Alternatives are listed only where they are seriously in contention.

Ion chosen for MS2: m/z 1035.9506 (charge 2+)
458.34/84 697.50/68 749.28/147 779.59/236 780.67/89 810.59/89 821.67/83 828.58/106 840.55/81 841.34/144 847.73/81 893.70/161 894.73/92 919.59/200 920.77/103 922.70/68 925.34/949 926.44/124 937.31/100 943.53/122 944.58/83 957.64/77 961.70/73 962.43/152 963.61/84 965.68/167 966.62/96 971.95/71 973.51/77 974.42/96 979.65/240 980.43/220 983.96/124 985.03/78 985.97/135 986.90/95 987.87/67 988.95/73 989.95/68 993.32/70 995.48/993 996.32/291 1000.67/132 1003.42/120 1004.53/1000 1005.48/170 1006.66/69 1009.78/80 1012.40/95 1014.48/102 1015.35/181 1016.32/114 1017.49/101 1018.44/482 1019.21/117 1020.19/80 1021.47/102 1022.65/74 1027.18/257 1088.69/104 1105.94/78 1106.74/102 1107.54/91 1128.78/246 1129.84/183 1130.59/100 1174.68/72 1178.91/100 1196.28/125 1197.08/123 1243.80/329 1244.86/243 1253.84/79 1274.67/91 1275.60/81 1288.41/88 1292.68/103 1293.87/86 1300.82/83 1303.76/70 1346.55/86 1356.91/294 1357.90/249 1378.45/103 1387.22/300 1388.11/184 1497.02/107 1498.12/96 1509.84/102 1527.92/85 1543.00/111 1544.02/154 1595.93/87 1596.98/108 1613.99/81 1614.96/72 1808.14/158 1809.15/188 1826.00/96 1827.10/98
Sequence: EM[Oxidation]DHWIDYWSFSPDVK (99%)
Modifications: oxidation on M2
Formula: C96H127N21O29S
Matched intensity: 26%
Backbone bonds with an ion: 9 of 15
Measured neutral mass: 2069.887 Da
Ions assigned: 458.34 y4, 697.50 b5-H2O, 779.59 y7, 780.67 y7 M+1, 810.59 b6-H2O, 828.58 b6, 840.55 y13(2+), 943.53 b7, 944.58 b7 M+1, 965.68 y8, 966.62 y8 M+1, 1027.18 parent-H2O(2+), 1088.69 b8-H2O, 1106.74 b8, 1128.78 y9, 1129.84 y9 M+1, 1243.80 y10, 1244.86 y10 M+1, 1274.67 b9-H2O, 1275.60 b9-H2O M+1, 1292.68 b9, 1293.87 b9 M+1, 1356.91 y11, 1357.90 y11 M+1, 1543.00 y12, 1595.93 b12-H2O, 1826.00 b14, 1827.10 b14 M+1

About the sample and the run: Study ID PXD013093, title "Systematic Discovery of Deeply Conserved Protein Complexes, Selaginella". organism=Selaginella moellendorffii. The proteins were cleaved with trypsin. The instrument used was Orbitrap Fusion Lumos. Fragment masses are of low resolution, good to about 0.5 m/z.